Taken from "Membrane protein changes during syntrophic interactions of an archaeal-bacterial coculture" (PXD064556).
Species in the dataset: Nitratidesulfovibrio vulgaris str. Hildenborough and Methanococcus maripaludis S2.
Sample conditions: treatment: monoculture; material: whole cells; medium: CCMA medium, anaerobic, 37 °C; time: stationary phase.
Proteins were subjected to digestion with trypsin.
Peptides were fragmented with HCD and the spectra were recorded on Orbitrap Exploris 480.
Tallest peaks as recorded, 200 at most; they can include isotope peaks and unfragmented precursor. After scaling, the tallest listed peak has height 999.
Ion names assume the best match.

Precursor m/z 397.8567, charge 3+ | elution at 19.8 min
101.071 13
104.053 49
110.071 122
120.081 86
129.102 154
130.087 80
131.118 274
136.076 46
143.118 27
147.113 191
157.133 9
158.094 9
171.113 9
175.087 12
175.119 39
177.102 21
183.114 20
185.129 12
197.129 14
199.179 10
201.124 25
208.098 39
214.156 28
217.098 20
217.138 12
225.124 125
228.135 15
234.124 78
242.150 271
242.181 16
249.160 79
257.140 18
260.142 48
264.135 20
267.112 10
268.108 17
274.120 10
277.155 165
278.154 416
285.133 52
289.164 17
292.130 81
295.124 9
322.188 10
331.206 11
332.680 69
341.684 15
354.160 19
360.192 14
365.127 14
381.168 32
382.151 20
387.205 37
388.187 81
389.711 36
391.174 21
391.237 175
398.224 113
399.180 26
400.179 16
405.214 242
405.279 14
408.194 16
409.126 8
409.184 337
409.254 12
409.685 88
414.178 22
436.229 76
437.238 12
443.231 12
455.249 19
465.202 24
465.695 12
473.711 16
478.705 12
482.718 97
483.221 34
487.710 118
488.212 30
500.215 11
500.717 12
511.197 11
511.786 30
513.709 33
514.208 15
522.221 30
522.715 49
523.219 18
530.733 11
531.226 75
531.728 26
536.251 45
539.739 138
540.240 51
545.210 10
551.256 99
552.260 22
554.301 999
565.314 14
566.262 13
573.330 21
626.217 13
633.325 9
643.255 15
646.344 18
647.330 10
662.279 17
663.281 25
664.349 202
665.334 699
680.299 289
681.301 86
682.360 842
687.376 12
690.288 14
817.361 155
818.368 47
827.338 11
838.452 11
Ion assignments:
y1+	175.119
y2+	289.164
y3+	436.229
y4+	551.256
y5+	680.299
y6+	817.361
y6++	409.184
y7++	482.718
y8++	539.739
b2+	228.135
y1-NH3+	158.094
y5-NH3+	663.281
y7-H2O++	473.711
y8-H2O++	530.733
y8-NH3++	531.226
b8-H2O++	500.215
b8-NH3++	500.717
imm(H)	110.071
imm(F)	120.081
y6++ 13C	409.685
y7++ 13C	483.221
y8-NH3++ 13C	531.728
y8++ 13C	540.240
y4+ 13C	552.260
y5+ 13C	681.301
y6+ 13C	818.368
Proposed peptides:
- INFHEDFNR	0.99
PTMs: none | Formula: C53H74N16O16 | Theoretical neutral mass: 1190.5469 Da | Precursor mass error: +1.2 ppm | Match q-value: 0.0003 | Precursor neutral mass: 1190.548 Da | Order not shown by the fragments: none